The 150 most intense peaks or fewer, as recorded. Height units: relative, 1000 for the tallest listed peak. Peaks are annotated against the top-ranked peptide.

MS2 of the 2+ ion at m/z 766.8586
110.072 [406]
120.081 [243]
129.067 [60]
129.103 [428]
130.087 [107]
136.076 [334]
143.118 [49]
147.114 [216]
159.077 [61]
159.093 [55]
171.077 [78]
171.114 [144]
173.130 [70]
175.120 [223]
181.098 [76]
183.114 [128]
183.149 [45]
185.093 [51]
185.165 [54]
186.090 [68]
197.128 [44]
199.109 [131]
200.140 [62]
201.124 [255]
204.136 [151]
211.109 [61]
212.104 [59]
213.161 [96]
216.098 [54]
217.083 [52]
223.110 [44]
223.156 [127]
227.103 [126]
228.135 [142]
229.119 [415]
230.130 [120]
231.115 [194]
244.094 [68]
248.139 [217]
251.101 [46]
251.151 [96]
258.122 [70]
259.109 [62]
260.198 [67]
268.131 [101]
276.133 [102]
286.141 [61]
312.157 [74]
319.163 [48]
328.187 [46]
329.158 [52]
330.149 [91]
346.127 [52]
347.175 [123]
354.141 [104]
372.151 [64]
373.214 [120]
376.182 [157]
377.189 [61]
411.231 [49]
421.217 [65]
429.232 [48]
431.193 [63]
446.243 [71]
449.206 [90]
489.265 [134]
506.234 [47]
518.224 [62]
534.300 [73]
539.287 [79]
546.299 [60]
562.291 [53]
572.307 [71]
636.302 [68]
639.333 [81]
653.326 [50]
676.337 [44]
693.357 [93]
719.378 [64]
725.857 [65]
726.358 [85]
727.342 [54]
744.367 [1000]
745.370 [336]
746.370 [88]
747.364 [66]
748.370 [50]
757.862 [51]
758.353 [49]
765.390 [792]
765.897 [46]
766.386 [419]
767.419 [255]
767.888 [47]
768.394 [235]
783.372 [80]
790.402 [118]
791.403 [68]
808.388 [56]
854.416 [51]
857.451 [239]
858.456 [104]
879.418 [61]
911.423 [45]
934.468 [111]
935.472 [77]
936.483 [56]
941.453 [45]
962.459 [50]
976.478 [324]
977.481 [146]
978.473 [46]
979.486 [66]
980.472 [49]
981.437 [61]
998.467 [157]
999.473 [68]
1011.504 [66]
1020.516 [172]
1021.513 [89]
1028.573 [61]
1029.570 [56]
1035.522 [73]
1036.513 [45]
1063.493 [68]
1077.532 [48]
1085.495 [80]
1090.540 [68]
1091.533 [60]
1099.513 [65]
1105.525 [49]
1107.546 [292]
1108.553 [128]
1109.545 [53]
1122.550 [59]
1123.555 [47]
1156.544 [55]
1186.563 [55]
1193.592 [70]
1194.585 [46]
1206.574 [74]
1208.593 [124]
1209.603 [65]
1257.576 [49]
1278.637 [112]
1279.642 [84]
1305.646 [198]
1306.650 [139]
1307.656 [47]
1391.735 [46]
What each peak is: 120.081 immonium F, 129.103 y(1)-18, 130.087 y(1)-17, 147.114 y(1), 204.136 y(2), 248.139 a(2), 258.122 b(2)-18, 259.109 b(2)-17, 276.133 b(2), 319.163 y(3), 329.158 b(3)-18, 330.149 b(3)-17, 347.175 b(3), 376.182 y(4), 377.189 y(4) iso1, 489.265 y(5), 518.224 b(5)-17, 572.307 y(6)-64, 636.302 y(6), 719.378 y(7)-64, 757.862 prec-18(2+), 758.353 prec-17(2+), 783.372 y(7), 854.416 y(8), 879.418 b(9)-18, 934.468 y(10)-64, 935.472 y(10)-64 iso1, 936.483 y(10)-64 iso2, 941.453 y(9), 980.472 y(10)-18, 981.437 y(10)-17, 998.467 y(10), 999.473 y(10) iso1, 1035.522 y(11)-64, 1099.513 y(11), 1122.550 y(12)-64, 1123.555 y(12)-64 iso1, 1186.563 y(12), 1193.592 y(13)-64, 1257.576 y(13)
Candidates:
1) QFASTGSAFM[Oxidation]IGDGK	0.99
Molecular formula: C66H101N17O23S; Monoisotopic mass: 1531.6977 Da; Error: +3.2 ppm; Explained intensity: 23%; Bonds covered: 13 of 14; Neutral mass: 1531.703 Da; Order not shown by the fragments: Q1-F2
Apparently also in the isolation window: INPTSYLPSNPSSR (2+, m/z 766.89): 175.120 y(1), 228.135 b(2), 676.337 b(6), 744.367 y(7), 857.451 y(8), 1020.516 y(9), 1107.546 y(10), 1208.593 y(11), 1305.646 y(12)

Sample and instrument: Enzymatic digestion was performed using trypsin. Precursor fragmentation: HCD.